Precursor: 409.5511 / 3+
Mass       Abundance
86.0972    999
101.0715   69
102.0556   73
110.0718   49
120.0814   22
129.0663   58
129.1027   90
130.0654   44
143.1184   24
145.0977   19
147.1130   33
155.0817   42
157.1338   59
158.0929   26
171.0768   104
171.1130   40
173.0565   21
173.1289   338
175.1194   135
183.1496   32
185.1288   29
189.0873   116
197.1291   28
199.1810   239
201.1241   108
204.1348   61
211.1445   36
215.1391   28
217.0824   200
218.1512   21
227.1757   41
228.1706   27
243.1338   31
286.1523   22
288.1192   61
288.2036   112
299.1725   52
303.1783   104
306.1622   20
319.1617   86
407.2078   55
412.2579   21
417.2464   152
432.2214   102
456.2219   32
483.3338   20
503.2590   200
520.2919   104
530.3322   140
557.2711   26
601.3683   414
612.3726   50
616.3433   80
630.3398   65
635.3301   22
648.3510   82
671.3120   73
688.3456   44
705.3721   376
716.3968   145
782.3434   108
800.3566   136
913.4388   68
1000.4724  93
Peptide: LLSLENTHN(deam)GK
Match confidence: near certain
Modifications: deamidation on N9; Molecular formula: C52H87N15O19; Calculated monoisotopic mass: 1225.6303 Da; Intensity explained: 38%; Bond coverage: 9 of 10; Measured neutral mass: 1225.631 Da; Order not fixed by the main ion series: none
Ions assigned: y1 (147.11) | y2 (204.13) | y3 (319.16) | y4 (456.22) | y5 (557.27) | y6 (671.31) | y7 (800.36) | y8 (913.44) | y9 (1000.47) | b2 (227.18) | y1-H2O (129.10) | y7-H2O (782.34) | b9-H2O(2+) (503.26) | a2 (199.18) | Imm-L/I (86.10) | Imm-E (102.06) | Imm-H (110.07)

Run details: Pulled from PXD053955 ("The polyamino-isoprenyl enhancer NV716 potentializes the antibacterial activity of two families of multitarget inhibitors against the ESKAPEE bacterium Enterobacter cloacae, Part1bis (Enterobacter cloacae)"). organism=Enterobacter cloacae. Protein digestion was performed with trypsin. The experiment used Q Exactive Plus as its mass spectrometer. Processing: isotope clusters collapsed and converted to charge 1; other peaks left as measured.